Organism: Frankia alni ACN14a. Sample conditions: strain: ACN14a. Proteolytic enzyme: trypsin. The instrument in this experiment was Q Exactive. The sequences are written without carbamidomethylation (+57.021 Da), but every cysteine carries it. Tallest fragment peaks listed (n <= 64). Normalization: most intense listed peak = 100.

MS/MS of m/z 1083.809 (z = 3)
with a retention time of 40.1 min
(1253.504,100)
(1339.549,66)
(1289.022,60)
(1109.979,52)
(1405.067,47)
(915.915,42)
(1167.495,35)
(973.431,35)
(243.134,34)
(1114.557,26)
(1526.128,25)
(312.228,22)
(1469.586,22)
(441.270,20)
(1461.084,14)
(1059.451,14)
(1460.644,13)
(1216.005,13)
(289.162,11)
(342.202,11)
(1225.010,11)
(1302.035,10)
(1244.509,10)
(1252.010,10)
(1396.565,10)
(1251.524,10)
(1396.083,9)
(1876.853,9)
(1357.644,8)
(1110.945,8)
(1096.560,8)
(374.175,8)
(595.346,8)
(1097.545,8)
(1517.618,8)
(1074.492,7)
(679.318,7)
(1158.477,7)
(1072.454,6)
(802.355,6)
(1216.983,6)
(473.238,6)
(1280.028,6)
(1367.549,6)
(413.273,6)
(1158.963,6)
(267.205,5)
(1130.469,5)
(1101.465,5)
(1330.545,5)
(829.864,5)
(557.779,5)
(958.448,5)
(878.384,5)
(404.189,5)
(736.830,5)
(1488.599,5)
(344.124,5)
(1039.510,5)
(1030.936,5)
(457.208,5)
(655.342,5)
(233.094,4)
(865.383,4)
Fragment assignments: internal-MT (233.094) | internal-LE (243.134) | b3+ (312.228) | internal-VLE (342.202) | internal-LEM (374.175) | a4+ (413.273) | b4+ (441.270) | internal-VLEM (473.238) | y11++ (557.779) | b6-H2O+ (655.342) | y13++ (679.318) | y14++ (736.830) | y9+ (802.355) | y16++ (829.864) | y17++ (865.383) | y18++ (915.915) | y10+ (958.448) | y19++ (973.431) | y20++ (1030.936) | y21++ (1059.451) | y11-H2O+ (1096.560) | y11-NH3+ (1097.545) | y22-NH3++ (1101.465) | y22++ (1109.979) | y11+ (1114.557) | y23-H2O++ (1158.477) | y23-NH3++ (1158.963) | y23++ (1167.495) | b23-NH3++ (1216.005) | y24++ (1225.010) | y25-H2O++ (1244.509) | y25++ (1253.504) | y26-H2O++ (1280.028) | y26++ (1289.022) | y27-H2O++ (1330.545) | y27++ (1339.549) | y13+ (1357.644) | y28-H2O++ (1396.083) | y28-NH3++ (1396.565) | y28++ (1405.067) | y29-NH3++ (1461.084) | y29++ (1469.586) | y30-NH3++ (1517.618) | y30++ (1526.128)
Putative IDs:
1. VVLEMTAGDDTGDDTAGEDQDRRPGSAGEIDG | 99%
Elemental formula: C128H205N39O58S
Calculated monoisotopic mass: 3248.4011 Da
Matched intensity: 85%
Cleavages seen: 20 of 31
Protein match: Quinone oxidoreductase (FRAAL1956, Q0RPC7)
Location: 280-311
Order not shown by the fragments: G17-E18, Q20-D21, P24-G32